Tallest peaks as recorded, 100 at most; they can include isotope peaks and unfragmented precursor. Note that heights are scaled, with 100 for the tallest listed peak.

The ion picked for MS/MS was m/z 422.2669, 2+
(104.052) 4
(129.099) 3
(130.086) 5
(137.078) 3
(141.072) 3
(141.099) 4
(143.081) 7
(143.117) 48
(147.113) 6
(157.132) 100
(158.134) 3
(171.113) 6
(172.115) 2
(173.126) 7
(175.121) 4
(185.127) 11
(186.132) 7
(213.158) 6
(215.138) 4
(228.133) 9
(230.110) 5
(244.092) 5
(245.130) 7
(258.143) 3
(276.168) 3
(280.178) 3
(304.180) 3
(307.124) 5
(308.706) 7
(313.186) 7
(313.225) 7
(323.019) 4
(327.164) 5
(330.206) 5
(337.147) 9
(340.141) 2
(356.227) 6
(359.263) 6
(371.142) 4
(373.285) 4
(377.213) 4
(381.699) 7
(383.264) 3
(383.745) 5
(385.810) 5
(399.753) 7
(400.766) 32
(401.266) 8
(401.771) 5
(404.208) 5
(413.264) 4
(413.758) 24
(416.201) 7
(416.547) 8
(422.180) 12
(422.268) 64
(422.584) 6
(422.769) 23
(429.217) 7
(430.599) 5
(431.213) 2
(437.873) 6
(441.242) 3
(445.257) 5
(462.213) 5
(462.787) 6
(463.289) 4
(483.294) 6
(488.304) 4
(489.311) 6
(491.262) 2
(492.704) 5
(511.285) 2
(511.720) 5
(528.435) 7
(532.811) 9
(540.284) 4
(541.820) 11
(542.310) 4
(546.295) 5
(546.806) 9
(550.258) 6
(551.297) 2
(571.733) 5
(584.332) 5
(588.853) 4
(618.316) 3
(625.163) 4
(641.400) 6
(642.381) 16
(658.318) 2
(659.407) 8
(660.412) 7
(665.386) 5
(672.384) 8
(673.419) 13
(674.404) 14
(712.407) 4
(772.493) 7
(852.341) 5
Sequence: ALK[+43.0058]DLLK (likely, 75%)
Precursor neutral mass: 842.519 Da
Fragment assignments:
y1 147.113
y3 373.285
y4 488.304
y5 659.407
y5²⁺ 330.206
y6 772.493
b2 185.127
b3 356.227
b5 584.332
y1-NH3 130.086
y5-H2O 641.400
y5-NH3 642.381
a2 157.132
precursor-H2O²⁺ 413.264
precursor-NH3²⁺ 413.758
precursor²⁺ 422.268
a2 13C 158.134
precursor²⁺ 13C 422.769

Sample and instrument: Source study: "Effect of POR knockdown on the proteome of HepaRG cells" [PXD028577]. The sample was obtained from Homo sapiens. Protease: trypsin. Acquisition instrument: 6550 iFunnel Q-TOF LC/MS.